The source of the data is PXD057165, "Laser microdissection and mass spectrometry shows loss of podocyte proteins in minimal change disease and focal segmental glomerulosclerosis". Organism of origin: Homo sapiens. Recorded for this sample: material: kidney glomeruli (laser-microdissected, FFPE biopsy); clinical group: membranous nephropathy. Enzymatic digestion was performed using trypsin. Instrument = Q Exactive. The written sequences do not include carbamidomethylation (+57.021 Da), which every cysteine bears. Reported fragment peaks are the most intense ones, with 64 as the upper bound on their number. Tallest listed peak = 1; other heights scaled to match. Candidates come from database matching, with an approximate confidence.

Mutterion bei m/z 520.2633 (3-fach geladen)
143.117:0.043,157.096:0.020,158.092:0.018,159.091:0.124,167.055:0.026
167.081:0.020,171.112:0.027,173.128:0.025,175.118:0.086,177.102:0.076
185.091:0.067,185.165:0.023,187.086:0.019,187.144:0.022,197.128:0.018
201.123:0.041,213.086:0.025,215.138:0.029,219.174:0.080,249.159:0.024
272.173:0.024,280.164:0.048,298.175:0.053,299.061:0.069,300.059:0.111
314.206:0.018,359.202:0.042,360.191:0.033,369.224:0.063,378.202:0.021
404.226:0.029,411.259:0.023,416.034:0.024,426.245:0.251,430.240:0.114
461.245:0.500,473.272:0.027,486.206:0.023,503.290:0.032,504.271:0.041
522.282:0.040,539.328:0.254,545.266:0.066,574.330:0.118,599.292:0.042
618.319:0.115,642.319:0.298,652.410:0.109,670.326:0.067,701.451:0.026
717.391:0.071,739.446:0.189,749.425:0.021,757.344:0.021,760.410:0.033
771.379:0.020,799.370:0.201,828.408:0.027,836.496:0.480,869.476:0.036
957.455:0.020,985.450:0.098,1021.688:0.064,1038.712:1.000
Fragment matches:
175.118 y1+ +R
404.226 y4+ +ASA
461.245 y5+ +G
574.330 y6+ +L
760.410 y7+ +W
486.206 b5+
599.292 b6+ +L
670.326 b7+ +A
799.370 b8+ +E
985.450 b9+ +W
158.092 y1-NH3+
771.379 a8+
957.455 a9+
159.091 Imm-W
Best hit: GYHGALAEWLGASAR
ID confidence: 99%
Formula: C70H103N21O20 | Calculated mass: 1557.7688 Da | Explained intensity: 24% | Bonds covered: 8 of 14 | Protein match: Exocyst complex component 3-like protein 2 (EXOC3L2, Q2M3D2) | Residues: 351-365 | Protein's organism: Homo sapiens | Observed mass: 1557.768 Da | Order taken from the database: G1-A5, A12-A14